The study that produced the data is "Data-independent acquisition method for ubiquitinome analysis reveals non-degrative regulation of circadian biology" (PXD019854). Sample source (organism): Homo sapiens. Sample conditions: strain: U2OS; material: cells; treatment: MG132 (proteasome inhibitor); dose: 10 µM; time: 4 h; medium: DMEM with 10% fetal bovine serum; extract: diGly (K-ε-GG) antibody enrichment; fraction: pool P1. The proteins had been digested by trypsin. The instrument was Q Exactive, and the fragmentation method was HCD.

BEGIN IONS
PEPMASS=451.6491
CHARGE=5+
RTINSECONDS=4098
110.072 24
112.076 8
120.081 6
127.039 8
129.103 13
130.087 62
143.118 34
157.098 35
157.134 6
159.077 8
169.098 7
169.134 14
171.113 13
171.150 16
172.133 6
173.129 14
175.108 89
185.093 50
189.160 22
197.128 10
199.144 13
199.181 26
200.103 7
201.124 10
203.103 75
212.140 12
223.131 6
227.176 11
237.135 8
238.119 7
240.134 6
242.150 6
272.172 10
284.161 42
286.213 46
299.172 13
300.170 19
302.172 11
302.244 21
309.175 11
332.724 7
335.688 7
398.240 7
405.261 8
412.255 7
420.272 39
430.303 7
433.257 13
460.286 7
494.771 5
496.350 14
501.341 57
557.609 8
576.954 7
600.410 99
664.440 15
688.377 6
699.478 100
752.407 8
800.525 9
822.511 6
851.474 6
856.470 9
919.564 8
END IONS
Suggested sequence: AVLLLQEK(gg)C(cam)PHVTEHIPR
Estimated confidence: 90%
Molecular formula: C99H164N30O28S; Precursor mass error: +1.7 ppm; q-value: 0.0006; From protein: Lanosterol synthase (LSS, P48449); Location: 463-480; Species: Homo sapiens; Residues whose order the peaks leave open: A1-V2, L3-P10, T13-I16, P17-R18
Fragment annotation:
y2 +PR 272.172
y6 752.407
y7 +V 851.474
y8++ +H 494.771
b2 +AV 171.113
a2 143.118
immonium H 110.072